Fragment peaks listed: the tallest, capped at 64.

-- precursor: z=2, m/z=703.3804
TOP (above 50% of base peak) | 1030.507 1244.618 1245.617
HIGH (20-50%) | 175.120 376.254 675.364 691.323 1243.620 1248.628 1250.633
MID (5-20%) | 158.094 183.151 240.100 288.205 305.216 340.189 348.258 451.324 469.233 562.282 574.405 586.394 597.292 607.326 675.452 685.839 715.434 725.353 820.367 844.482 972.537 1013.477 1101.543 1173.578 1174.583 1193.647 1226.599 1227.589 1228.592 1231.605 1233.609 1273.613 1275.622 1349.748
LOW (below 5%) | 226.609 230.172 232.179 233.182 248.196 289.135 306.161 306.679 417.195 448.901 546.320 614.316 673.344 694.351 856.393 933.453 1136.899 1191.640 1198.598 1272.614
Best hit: (tmtpro)-APLEEQQMR
Confidence in the match: near certain
Precursor error: +7.6 ppm | Cleavages seen: 8 of 8 | Order not fixed by the main ion series: none
Explained peaks: y1-NH3 (158.094), y1 (175.120), y2-NH3 (289.135), tag ion (305.216), y2 (306.161), internal PLE (340.189), a1 (348.258), b1 (376.254), y3-NH3 (417.195), internal PLEE (469.233), y4 (562.282), b3 (586.394), internal PLEEQ (597.292), y5 (691.323), b4 (715.434), internal PLEEQQ (725.353), y6 (820.367), b5 (844.482), y7 (933.453), b6 (972.537), y8-NH3 (1013.477), y8 (1030.507)

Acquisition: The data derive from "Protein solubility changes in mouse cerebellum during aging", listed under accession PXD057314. Sample source (organism): Mus musculus. The sample: run type: fraction series; material: cerebellum; fraction: 42. The digest was prepared with trypsin. MS instrument: Orbitrap Exploris 480 | fragmentation: HCD.